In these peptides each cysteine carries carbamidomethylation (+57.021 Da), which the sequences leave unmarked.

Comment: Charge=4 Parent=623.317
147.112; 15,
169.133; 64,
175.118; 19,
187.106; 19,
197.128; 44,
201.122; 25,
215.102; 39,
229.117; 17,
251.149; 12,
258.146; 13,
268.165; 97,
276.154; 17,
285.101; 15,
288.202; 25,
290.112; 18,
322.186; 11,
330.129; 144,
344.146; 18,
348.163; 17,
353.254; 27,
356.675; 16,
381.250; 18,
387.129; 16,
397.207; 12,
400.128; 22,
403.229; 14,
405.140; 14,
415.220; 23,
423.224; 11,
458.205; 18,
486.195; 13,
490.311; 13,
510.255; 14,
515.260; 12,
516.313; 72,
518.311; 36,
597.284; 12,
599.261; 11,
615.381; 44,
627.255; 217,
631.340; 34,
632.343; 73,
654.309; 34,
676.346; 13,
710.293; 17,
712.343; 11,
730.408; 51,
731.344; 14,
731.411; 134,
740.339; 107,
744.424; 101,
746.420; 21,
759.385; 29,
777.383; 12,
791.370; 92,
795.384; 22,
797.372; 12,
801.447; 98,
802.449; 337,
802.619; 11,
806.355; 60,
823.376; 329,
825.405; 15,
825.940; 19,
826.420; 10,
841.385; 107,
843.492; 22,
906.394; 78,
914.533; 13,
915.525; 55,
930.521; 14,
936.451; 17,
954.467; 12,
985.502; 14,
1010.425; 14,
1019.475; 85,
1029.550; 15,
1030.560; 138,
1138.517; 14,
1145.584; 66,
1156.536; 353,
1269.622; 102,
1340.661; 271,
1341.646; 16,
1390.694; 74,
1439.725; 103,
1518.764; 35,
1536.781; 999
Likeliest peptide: M(ox)HDLNITIPVAIHLDHGSSFEK
How sure: 98%
Elemental formula: C110H172N30O34S | Calculated mass: 2489.2373 Da | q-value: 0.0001 | Source protein: Fructose-bisphosphate aldolase (fba, P67477) | Location: 71-92 | Order not fixed by the main ion series: M1-H2, L4-N5
Fragment assignments:
| m/z | ion |
|---|---|
| 147.112 | y1 |
| 169.133 | int(PV-28) |
| 197.128 | int(PV) |
| 201.122 | int(DL-28) |
| 229.117 | int(DL) |
| 251.149 | int(IH) |
| 258.146 | y2-18 |
| 268.165 | int(PVA) |
| 276.154 | y2 |
| 285.101 | b2 |
| 322.186 | int(AIH) |
| 381.250 | int(IPVA) |
| 400.128 | b3 |
| 423.224 | y3 |
| 510.255 | y4 |
| 518.311 | int(PVAIH) |
| 597.284 | y5 |
| 599.261 | a5 |
| 627.255 | b5 |
| 654.309 | y6 |
| 712.343 | a6 |
| 740.339 | b6 |
| 777.383 | b7-64 |
| 791.370 | y7 |
| 823.376 | b7-18 |
| 841.385 | b7 |
| 906.394 | y8 |
| 936.451 | b8-18 |
| 954.467 | b8 |
| 1019.475 | y9 |
| 1138.517 | y10-18 |
| 1156.536 | y10 |
| 1269.622 | y11 |
| 1340.661 | y12 |
| 1439.725 | y13 |
| 1518.764 | y14-18 |
| 1536.781 | y14 |

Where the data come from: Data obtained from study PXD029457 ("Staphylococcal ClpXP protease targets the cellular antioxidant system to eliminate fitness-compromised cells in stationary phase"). Taxonomy: Staphylococcus aureus. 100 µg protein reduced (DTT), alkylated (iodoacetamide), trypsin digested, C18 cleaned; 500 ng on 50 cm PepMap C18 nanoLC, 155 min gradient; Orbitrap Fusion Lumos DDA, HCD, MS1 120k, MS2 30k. The proteins had been digested by trypsin. Run on Orbitrap Fusion Lumos.